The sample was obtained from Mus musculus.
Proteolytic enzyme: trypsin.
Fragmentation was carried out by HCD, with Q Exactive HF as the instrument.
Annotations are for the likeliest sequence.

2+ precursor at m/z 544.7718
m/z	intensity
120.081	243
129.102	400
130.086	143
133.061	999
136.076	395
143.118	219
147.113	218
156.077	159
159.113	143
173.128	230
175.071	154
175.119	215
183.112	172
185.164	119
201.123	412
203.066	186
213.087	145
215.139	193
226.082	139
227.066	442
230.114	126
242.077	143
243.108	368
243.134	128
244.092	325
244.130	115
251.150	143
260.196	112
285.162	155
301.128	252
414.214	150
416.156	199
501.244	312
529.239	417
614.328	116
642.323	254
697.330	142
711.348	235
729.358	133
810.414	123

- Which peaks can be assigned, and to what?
  y1 +N 133.061 | b4 529.239 | b5 +I 642.323 | b6 +S 729.358 | y2-H2O 243.108 | y2-NH3 244.092 | b6-H2O 711.348 | b7-H2O 810.414 | a2 201.123 | a4 501.244 | a5 614.328 | internal YHI 414.214 | internal DYH 416.156 | imm(Y) 136.076

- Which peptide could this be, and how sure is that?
  #1 LDYHISVQN	very strong

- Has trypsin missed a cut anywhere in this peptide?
  None were missed.